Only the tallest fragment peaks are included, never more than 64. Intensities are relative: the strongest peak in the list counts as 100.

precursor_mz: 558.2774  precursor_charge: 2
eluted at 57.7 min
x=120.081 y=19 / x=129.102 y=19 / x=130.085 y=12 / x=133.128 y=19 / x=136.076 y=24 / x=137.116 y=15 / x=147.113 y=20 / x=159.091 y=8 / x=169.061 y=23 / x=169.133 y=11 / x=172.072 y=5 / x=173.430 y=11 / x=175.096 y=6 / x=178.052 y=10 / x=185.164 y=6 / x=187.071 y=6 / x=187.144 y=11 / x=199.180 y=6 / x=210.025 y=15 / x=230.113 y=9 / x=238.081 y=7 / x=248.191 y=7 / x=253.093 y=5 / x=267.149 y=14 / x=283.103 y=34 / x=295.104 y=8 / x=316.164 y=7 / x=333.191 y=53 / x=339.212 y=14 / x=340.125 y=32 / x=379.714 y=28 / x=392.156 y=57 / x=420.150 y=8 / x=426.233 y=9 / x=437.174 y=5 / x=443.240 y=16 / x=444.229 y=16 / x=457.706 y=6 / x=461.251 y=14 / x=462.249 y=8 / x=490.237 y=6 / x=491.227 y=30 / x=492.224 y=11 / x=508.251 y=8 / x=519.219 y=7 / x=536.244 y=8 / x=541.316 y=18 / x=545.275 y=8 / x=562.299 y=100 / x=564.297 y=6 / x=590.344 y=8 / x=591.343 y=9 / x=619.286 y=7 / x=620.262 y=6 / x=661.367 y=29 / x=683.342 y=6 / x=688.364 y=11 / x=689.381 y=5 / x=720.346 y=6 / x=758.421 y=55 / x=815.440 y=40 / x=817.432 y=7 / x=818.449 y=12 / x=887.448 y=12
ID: EGNGPVTQWK
Estimated probability: 99%
Modified residues: none
Molecular formula: C49H74N14O16
Monoisotopic mass: 1114.5407 Da
Mass error: -0.4 ppm
Cleavages seen: 8 of 9
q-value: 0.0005
Order not fixed by the main ion series: E1-G2
What each peak is: 562.299 = y4 | 758.421 = y6 | 333.191 = y2 | 815.440 = y7 | 283.103 = b3-H2O | 340.125 = b4-H2O | 661.367 = y5 | 379.714 = y6++ | 169.061 = b2-H2O | 147.113 = y1 | 129.102 = y1-H2O | 443.240 = y3-H2O | 444.229 = y3-NH3 | 461.251 = y3 | 130.085 = y1-NH3 | 426.233 = internal PVTQ | 230.113 = internal TQ | 545.275 = y4-NH3 | 159.091 = W immonium | 536.244 = b6-H2O | 316.164 = y2-NH3 | 187.071 = b2 | 172.072 = internal GN | 437.174 = b5-H2O

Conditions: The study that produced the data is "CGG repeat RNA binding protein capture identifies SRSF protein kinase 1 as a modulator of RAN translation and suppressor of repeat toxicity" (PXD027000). Taxon: Homo sapiens. Experimental condition: strain: HEK293T; material: cells; extract: FLAG pull-down of PP7-tagged RNA. The digestion used trypsin. The spectra come from Orbitrap Fusion, and fragmentation was by HCD.